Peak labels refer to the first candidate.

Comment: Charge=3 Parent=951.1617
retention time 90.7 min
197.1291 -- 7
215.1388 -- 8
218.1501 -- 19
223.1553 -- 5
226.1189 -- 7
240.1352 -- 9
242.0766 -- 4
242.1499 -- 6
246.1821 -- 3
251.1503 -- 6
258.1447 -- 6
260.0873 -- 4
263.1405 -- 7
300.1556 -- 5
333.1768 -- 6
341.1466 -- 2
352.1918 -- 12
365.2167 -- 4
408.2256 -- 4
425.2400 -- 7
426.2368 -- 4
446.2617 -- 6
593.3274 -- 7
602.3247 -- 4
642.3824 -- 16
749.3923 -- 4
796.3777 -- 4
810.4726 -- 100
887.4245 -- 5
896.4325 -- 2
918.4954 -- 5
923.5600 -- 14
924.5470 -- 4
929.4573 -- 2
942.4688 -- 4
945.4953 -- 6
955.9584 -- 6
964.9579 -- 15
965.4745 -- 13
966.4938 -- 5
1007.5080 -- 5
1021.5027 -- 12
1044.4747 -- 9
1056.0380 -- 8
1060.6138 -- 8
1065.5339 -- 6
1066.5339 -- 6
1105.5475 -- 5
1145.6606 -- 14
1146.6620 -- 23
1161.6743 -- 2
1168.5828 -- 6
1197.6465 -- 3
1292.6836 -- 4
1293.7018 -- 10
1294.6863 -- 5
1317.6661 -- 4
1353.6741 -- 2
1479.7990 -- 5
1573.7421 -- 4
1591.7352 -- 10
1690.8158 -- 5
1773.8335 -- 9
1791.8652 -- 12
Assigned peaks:
810.4726 → y8
218.1501 → y2
642.3824 → y6
964.9579 → b18^2
923.5600 → y9
1791.8652 → b17
1021.5027 → b19^2
1591.7352 → b15
1044.4747 → b10
1773.8335 → b17-H2O
1060.6138 → y10
215.1388 → a2
425.2400 → internal PVLD
593.3274 → internal PAPVLD
197.1291 → internal PV
263.1405 → internal VY
945.4953 → precursor-NH3^3
955.9584 → b18-H2O^2
333.1768 → y3
251.1503 → internal HI
446.2617 → y4
1105.5475 → b21^2
1690.8158 → b16
887.4245 → b17-H2O^2
300.1556 → b3
223.1553 → internal HI-CO
365.2167 → internal PAPV
1573.7421 → b15-H2O
796.3777 → b15^2
1317.6661 → b25^2
896.4325 → b17^2
929.4573 → b9
1161.6743 → y11
Possible sequences: {"ELGMGIN[Deamidated]GRDGVYLDVTHIPAPVLDAK": "70%"}
Observed mass: 2850.463 Da

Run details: This one is from Myxococcus xanthus DK 1622. Sample conditions: strain: DK1622 derivative. Peptides were produced with trypsin as the protease. The instrument used was Q Exactive.